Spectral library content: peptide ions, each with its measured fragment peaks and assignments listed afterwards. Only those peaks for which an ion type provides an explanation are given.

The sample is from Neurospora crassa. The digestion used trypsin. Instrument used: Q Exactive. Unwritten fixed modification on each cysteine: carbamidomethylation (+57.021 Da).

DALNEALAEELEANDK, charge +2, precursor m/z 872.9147
m=102.056 h=21 [E immonium]
m=129.103 h=100 [y1-H2O]
m=130.087 h=30 [y1-NH3]
m=147.113 h=55 [y1]
m=159.077 h=35 [a2]
m=187.072 h=76 [b2]
m=300.157 h=37 [b3]
m=315.131 h=39 [int. NEA]
m=330.130 h=18 [int. AEE]
m=376.186 h=36 [y3]
m=428.217 h=18 [int. ALNE]
m=447.220 h=70 [y4]
m=543.235 h=20 [b5]
m=576.260 h=36 [y5]
m=689.353 h=32 [y6]
m=818.395 h=19 [y7]
m=947.437 h=23 [y8]
m=1018.466 h=43 [y9]
m=1131.557 h=24 [y10]
Conf.: very high

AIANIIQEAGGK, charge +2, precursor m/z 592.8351
m=101.072 h=22 [Q immonium]
m=102.056 h=16 [E immonium]
m=129.103 h=77 [y1-H2O]
m=130.087 h=29 [y1-NH3]
m=147.113 h=44 [y1]
m=157.134 h=100 [a2]
m=185.129 h=64 [b2]
m=186.087 h=35 [int. AGG]
m=258.110 h=8 [int. EAG]
m=261.157 h=17 [y3]
m=299.173 h=21 [int. IAN]
m=315.166 h=51 [y4-NH3]
m=332.195 h=17 [y4]
m=461.237 h=19 [y5]
m=572.275 h=16 [y6-NH3]
m=589.297 h=9 [y6]
m=702.381 h=36 [y7]
Conf.: very high